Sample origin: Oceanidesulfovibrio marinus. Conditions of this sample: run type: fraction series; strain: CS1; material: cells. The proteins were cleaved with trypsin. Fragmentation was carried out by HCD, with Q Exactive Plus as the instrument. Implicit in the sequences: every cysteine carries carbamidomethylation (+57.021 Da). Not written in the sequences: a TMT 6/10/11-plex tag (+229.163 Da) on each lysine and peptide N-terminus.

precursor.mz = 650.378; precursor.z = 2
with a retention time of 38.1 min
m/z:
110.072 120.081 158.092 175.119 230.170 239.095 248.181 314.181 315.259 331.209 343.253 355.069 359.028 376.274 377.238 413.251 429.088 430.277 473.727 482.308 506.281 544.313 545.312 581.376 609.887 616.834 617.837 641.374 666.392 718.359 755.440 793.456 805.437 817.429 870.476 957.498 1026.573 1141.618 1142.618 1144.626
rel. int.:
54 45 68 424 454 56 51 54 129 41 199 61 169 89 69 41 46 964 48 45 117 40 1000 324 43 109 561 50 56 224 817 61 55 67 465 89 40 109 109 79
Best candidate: ISDPLDVGVR
Reliability: high
Modified residues: only the fixed ones
Elemental formula: C54[13C]4H99N14[15N]O18
Calculated mass: 1298.7397 Da
Intensity explained: 53%
Cleavages seen: 6 of 9
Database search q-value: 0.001
Protein match: Flagellum-specific ATP synthase FliI (fliI, A0A6P1ZC09)
Organism: Oceanidesulfovibrio marinus
Measured neutral mass: 1298.741 Da
Interpreted peaks: y1 (175.119); y3 (331.209); y4 (430.277); y9 (957.498); b1 (343.253); b3 (545.312); b6 (870.476); b8 (1026.573); y1-NH3 (158.092); y3-NH3 (314.181); y4-NH3 (413.251); a1 (315.259); prec-H2O++ (641.374); tag ion (230.170)
Further peaks fit a co-eluting peptide: FEPDVPPIR (2+), giving y4 (482.308); b2 (506.281); y5 (581.376); b4 (718.359); y7 (793.456); b5 (817.429)